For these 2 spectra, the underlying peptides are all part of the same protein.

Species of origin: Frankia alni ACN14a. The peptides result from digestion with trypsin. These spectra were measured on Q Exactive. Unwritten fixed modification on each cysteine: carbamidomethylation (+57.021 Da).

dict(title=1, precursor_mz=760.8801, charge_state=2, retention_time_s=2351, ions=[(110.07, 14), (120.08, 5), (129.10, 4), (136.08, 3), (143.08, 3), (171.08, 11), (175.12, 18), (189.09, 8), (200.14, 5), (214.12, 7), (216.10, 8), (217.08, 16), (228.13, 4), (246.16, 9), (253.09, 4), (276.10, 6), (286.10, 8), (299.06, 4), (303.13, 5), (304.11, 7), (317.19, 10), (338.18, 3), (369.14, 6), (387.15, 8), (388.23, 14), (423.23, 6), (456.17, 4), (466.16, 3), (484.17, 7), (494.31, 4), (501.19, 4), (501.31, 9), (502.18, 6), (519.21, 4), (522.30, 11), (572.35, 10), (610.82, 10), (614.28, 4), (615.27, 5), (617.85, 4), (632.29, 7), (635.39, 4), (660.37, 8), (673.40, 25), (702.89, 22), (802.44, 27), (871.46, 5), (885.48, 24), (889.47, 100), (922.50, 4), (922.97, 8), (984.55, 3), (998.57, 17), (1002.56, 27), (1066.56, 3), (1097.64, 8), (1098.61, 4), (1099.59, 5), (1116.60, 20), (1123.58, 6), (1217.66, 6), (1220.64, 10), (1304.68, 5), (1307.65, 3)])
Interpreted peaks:
  175.12 y1 +R
  246.16 y2 +A
  317.19 y3 +A
  388.23 y4 +A
  501.31 y5 +L
  572.35 y6 +A
  673.40 y7 +T
  802.44 y8 +E
  889.47 y9 +S
  1002.56 y10 +L
  1116.60 y11 +N
  1217.66 y12 +T
  1304.68 y13 +S
  217.08 b2 +TD
  304.11 b3 +S
  519.21 b5 +TN
  632.29 b6 +L
  871.46 y9-H2O
  984.55 y10-H2O
  286.10 b3-H2O
  387.15 b4-H2O
  501.19 b5-H2O
  502.18 b5-NH3
  614.28 b6-H2O
  615.27 b6-NH3
  189.09 a2
  143.08 AA internal
  200.14 NL-CO internal
  214.12 AAA internal
  216.10 TN internal
  228.13 NL internal
  303.13 STN internal
Best candidate: TDSTNLSETALAAAR
Posterior probability: 99%
Other candidates: none
Apparently also in the isolation window: LATHVLPSVGQLER [z=2] - b4 423.23, b5 522.30, b6 635.39, y8 885.48, y9 998.57

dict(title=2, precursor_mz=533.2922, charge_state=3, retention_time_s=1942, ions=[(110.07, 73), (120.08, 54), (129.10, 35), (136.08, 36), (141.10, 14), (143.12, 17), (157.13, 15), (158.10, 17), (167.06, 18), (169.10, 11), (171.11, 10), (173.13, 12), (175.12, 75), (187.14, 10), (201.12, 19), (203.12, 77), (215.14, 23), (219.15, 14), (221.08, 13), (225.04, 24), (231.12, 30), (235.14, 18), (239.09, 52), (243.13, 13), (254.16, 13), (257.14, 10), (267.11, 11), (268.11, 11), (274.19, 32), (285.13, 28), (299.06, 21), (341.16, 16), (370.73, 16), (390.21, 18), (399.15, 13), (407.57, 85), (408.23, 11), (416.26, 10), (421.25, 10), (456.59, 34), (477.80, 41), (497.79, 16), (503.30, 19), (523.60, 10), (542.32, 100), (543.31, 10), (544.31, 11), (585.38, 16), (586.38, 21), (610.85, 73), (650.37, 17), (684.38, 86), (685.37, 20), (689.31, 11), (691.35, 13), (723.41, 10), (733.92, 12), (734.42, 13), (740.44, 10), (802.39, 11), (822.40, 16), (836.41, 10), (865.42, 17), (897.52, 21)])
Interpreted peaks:
  175.12 y1 +R
  370.73 y6++
  421.25 y7++ +T
  477.80 y8++ +I
  542.32 y9++ +E
  610.85 y10++ +H
  407.57 y10+++
  684.38 y11++ +F
  456.59 y11+++
  733.92 y12++ +V
  231.12 b2 +MV
  203.12 a2
  215.14 IT internal
  243.13 EI internal
  257.14 FH-CO internal
  285.13 FH internal
  110.07 imm(H)
  120.08 imm(F)
  734.42 y12++ iso1
Best candidate: MVFHEITPQAIRR
Posterior probability: 99%
Other candidates: none

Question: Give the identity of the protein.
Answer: DNA topoisomerase 1 (topA, Q0RBI4).

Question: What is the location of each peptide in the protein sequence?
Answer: MVFHEITPQAIRR (163-175), TDSTNLSETALAAAR (387-401).

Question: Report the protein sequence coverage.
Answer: 28 of 1036 residues, which is 3%.